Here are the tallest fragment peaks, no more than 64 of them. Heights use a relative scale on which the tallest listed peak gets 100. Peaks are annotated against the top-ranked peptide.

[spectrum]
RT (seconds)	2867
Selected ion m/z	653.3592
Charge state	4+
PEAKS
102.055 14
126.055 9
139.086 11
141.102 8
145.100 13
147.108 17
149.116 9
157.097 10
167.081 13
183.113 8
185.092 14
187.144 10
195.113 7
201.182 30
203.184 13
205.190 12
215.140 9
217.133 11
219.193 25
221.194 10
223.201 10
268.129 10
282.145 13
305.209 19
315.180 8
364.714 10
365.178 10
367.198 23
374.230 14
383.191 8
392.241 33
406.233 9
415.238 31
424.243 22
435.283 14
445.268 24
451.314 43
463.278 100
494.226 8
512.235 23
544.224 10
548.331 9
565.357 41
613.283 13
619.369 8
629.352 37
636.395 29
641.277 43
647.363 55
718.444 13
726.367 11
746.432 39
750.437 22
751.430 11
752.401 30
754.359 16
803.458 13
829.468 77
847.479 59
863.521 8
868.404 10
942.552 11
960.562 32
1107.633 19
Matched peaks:
451.314	y1 +K(itraq8)
565.357	y2 +N
636.395	y3 +A
750.437	y4 +N
863.521	y5 +L
752.401	y11^2+
392.241	b1 +(itraq8)-S
463.278	b2 +A
647.363	b4 +PS
746.432	b5 +V
847.479	b6 +T
960.562	b7 +L
1107.633	b8 +F
548.331	y2-NH3
619.369	y3-NH3
445.268	b2-H2O
629.352	b4-H2O
829.468	b6-H2O
942.552	b7-H2O
435.283	a2
157.097	internal-PS-CO
167.081	internal-PS-H2O
185.092	internal-PS
187.144	internal-TL-CO
195.113	internal-PP
215.140	internal-TL
282.145	internal-PPS
383.191	internal-PPST
512.235	internal-PPSTE
544.224	internal-PSTEE
641.277	internal-PPSTEE
102.055	imm. E
305.209	cleaved tag
Candidate sequences:
* (itraq8)-SAPSVTLFPPSTEELNANK(itraq8) | very high, 99%
Elemental formula: C102[13C]14H188N28[15N]2O37 | Monoisotopic mass: 2609.4162 Da | Precursor mass error: -3.3 ppm | Bond coverage: 12 of 18 | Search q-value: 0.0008 | Neutral mass: 2609.408 Da | Order not fixed by the main ion series: P3-S4, P9-E14

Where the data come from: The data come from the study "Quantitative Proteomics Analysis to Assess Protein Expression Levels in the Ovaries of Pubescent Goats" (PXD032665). The sample originates from Capra hircus. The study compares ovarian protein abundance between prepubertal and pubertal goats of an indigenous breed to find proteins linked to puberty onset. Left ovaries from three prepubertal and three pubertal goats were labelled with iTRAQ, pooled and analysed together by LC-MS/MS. Experimental condition: strain: Anhui white goat; material: ovary; itraq mix: prepubertal and pubertal ovaries. The proteins had been digested by trypsin. The mass spectrometer was Q Exactive HF.